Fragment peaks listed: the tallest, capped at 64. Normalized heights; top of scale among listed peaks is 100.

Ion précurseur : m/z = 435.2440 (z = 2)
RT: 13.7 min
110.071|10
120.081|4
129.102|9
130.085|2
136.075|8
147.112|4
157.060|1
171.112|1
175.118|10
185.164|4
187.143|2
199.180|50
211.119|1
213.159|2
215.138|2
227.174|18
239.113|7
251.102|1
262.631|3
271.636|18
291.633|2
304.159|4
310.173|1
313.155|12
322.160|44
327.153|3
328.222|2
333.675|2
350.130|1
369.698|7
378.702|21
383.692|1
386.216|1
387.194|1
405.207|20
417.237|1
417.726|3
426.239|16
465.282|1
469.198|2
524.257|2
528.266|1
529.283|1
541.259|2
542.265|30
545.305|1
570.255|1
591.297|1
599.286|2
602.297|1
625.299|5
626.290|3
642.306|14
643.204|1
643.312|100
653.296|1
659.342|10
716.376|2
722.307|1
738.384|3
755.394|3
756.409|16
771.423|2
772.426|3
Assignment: LLTHTER (very strong)
PTMs: none
Calculated monoisotopic mass: 868.4767 Da
Matched intensity: 77%
Bonds covered: 6 of 6
Observed mass: 868.473 Da
Cleavage: one end was not made by the enzyme
Order taken from the database: none
Marked peaks:
mz,ion
175.118,y1
304.159,y2
405.207,y3
542.265,y4
271.636,y4++
643.312,y5
322.160,y5++
378.702,y6++
227.174,b2
328.222,b3
465.282,b4
387.194,y3-H2O
524.257,y4-H2O
262.631,y4-H2O++
625.299,y5-H2O
626.290,y5-NH3
313.155,y5-H2O++
738.384,y6-H2O
369.698,y6-H2O++
199.180,a2
426.239,prec-H2O++
187.143,internal LT-CO
211.119,internal TH-CO
215.138,internal LT
239.113,internal TH
469.198,internal THTE
110.071,H immonium

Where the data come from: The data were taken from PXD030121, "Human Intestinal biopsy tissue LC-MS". The sample was prepared from Homo sapiens. Sample conditions: material: colon biopsy tissue; clinical group: severe ulcerative colitis; treatment: none (no infliximab history). Proteins were subjected to digestion with trypsin. The instrument in this experiment was Orbitrap Exploris 480; ions were fragmented by HCD.